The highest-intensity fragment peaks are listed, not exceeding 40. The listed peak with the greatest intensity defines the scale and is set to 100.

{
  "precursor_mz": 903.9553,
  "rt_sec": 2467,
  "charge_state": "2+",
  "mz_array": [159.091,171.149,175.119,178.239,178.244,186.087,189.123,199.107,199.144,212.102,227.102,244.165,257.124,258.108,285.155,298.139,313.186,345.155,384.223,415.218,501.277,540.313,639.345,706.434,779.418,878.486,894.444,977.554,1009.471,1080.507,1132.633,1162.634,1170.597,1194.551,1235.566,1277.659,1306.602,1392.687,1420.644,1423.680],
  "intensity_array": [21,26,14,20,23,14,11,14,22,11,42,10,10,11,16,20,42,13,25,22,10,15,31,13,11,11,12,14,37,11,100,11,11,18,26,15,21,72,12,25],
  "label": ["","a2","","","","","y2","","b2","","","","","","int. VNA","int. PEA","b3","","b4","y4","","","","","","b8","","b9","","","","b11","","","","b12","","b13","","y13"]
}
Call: VVNAPIFHVNADDPEAV
Probability correct: 0.99
Other possibilities: nothing close
Modified residues: none | Matched intensity: 38% | Bonds covered: 9 of 16 | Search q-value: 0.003 | Measured neutral mass: 1805.896 Da | Termini: one end was not made by the enzyme

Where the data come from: The specimen is from Homo sapiens. Sample conditions: material: post mortem brain cortex. Digest: trypsin. Fragmentation: HCD; instrument: Orbitrap Fusion Lumos.